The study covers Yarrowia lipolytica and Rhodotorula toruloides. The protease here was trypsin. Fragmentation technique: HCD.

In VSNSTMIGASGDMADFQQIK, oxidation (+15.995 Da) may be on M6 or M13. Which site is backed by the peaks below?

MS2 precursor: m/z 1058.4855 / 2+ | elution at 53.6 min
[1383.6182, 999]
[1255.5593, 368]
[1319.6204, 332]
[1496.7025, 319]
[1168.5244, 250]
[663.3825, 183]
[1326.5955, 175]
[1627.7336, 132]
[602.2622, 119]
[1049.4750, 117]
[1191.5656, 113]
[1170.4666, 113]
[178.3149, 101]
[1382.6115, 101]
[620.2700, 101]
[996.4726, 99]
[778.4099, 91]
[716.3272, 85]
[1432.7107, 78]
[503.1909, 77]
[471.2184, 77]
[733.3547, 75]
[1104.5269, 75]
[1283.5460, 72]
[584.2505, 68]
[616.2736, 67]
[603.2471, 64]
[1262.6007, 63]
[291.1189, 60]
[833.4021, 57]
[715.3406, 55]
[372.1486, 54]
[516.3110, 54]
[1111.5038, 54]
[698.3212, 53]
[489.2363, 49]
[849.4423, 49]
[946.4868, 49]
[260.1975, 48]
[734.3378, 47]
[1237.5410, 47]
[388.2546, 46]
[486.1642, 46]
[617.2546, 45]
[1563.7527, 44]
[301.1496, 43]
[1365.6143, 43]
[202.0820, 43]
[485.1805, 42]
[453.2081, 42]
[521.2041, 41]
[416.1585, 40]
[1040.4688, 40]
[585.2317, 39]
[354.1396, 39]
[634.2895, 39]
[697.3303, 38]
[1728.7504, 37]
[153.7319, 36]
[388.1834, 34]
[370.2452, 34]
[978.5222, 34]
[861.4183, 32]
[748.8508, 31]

The site turns out to be M13: VSNSTMIGASGDM[Oxidation]ADFQQIK. The evidence from y11 at 1255.5593, y13 at 1383.6182 and y14 at 1496.7025 fits M13 and not M6.

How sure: almost certain, 99%
Interpreted peaks: y13 (1383.62), y11 (1255.56), y13-64 (1319.62), y14 (1496.70), y10 (1168.52), y5 (663.38), y12 (1326.60), y15 (1627.73), b6-18 (602.26), precursor-18^2+ (1049.48), y11-64 (1191.57), b6 (620.27), y8 (996.47), y6 (778.41), b7-17 (716.33), y14-64 (1432.71), b5-18 (471.22), b7 (733.35), y10-64 (1104.53), b6-17 (603.25), y12-64 (1262.60), b7-18 (715.34), y4 (516.31), y9 (1111.50), b5 (489.24), y7 (849.44), y2 (260.20), y11-18 (1237.54), y3 (388.25), y15-64 (1563.75), b3 (301.15), y13-18 (1365.61), SN internal (202.08), b4 (388.18), y3-18 (370.25), b9 (861.42), y14^2+ (748.85)